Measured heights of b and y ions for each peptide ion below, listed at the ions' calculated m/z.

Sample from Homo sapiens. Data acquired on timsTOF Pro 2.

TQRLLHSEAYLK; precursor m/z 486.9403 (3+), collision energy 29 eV
• 375.22,100 b6++
• 386.21,56 b3
• 418.74,60 b7++
• 423.26,50 y3
• 483.26,77 b8++
• 494.30,23 y4
• 499.30,32 b4
• 518.78,75 b9++
• 600.31,65 b10++
• 612.38,71 b5
• 615.35,49 y10++
• 623.34,50 y5
• 656.85,45 b11++
• 710.37,46 y6
• 749.44,26 b6
• 847.43,16 y7
• 1036.55,34 b9

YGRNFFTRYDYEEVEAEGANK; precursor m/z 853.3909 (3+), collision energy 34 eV
• 332.19,42 y3
• 660.81,64 b10++
• 742.34,100 b11++
• 871.38,50 b13++
• 985.44,59 b15++
• 1020.96,48 b16++
• 1075.49,22 y10
• 1085.48,69 b17++
• 1149.51,37 b19++
• 1238.55,18 y11

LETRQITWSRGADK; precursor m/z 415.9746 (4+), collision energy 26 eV
• 371.22,52 b6++
• 410.21,57 y7++
• 460.73,58 y8++
• 517.27,100 y9++
• 628.34,26 b5
• 633.33,25 y6
• 636.35,24 b10++
• 659.35,27 y11++
• 741.43,45 b6
• 819.41,31 y7
• 920.46,26 y8

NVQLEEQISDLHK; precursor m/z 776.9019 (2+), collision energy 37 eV
• 284.17,76 y2
• 342.18,100 b3
• 397.26,85 y3
• 455.26,67 b4
• 584.30,77 b5
• 599.31,78 y5
• 712.40,83 y6
• 840.46,53 y7
• 841.41,47 b7
• 954.49,45 b8
• 969.50,96 y8
• 1041.52,60 b9
• 1098.54,58 y9
• 1211.63,89 y10
• 1339.69,61 y11

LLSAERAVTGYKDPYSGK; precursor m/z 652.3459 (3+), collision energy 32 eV
• 227.18,77 b2
• 314.21,51 b3
• 397.71,56 y7++
• 471.27,57 b9++
• 507.75,27 y9++
• 551.28,57 y5
• 645.36,43 b12++
• 666.31,53 y6
• 670.39,37 b6
• 702.88,100 b13++
• 741.43,29 b7
• 794.40,44 y7
• 821.42,45 y15++
• 840.49,39 b8
• 864.93,63 y16++
• 876.45,14 b16++
• 921.47,59 y17++
• 941.54,43 b9
• 957.47,33 y8
• 998.56,30 b10
• 1014.49,34 y9
• 1115.54,17 y10
• 1161.63,36 b11
• 1214.61,10 y11
• 1285.64,34 y12
• 1404.75,4 b13

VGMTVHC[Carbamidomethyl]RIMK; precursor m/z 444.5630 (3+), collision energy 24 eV
• 313.16,47 b6++
• 389.19,44 b4
• 422.72,58 y6++
• 472.25,75 y7++
• 522.78,48 y8++
• 588.30,100 y9++
• 593.29,41 b10++
• 616.81,60 y10++
• 707.37,67 y5
• 844.43,39 y6
• 943.50,14 y7
• 1044.54,25 y8

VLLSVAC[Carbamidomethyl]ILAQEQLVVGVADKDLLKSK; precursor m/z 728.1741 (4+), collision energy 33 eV
• 326.24,35 b3
• 413.28,63 b4
• 475.32,34 y4
• 512.34,42 b5
• 583.38,31 b6
• 588.41,21 y5
• 636.88,53 y12++
• 686.41,100 y13++
• 742.96,31 y14++
• 743.41,38 b7
• 806.99,28 y15++
• 856.50,29 b8
• 871.51,58 y16++
• 935.54,55 y17++
• 969.58,29 b9
• 971.05,51 y18++
• 1027.60,85 y19++
• 1084.14,53 y20++
• 1164.15,56 y21++
• 1173.68,34 y11
• 1199.67,46 y22++
• 1272.75,27 y12
• 1538.86,28 b14

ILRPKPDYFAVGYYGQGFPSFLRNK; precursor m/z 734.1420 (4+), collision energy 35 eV
• 383.28,40 b3
• 410.76,77 b7++
• 417.26,65 y3
• 492.29,81 b8++
• 565.82,69 b9++
• 601.34,40 b10++
• 608.42,45 b5
• 677.41,27 y5
• 679.39,100 b12++
• 764.44,23 y6
• 817.41,69 y14++
• 820.50,62 b7
• 861.49,50 y7
• 866.94,43 y15++
• 870.96,5 b15++
• 983.57,41 b8
• 1008.56,27 y8
• 1085.56,21 b19++